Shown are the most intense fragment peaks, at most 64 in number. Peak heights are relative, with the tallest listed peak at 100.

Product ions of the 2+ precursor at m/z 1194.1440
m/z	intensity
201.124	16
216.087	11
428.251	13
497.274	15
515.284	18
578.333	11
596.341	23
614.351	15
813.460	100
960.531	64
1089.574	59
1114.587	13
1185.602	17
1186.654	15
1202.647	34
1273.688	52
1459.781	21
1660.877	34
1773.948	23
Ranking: {"SIINSVISNWAIEFPSQNVIR": "very strong"}
PTMs: none
Chemical formula: C108H171N29O32
Calculated mass: 2386.2645 Da
Precursor error: +3.7 ppm
Explained intensity: 90%
Bonds covered: 11 of 20
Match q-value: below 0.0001
Species: Cellulophaga lytica
Precursor neutral mass: 2386.273 Da
Ion assignments: b2 = 201.124, b4 = 428.251, b5-H2O = 497.274, b5 = 515.284, b6-H2O = 596.341, b6 = 614.351, y7 = 813.460, y8 = 960.531, y9 = 1089.574, b10 = 1114.587, y10 = 1202.647, y11 = 1273.688, y12 = 1459.781, y14 = 1660.877, y15 = 1773.948

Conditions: The study's record names Cellulophaga lytica and Pseudosulfitobacter pseudonitzschiae. The peptides result from digestion with trypsin. These are HCD spectra acquired on Orbitrap Exploris 480.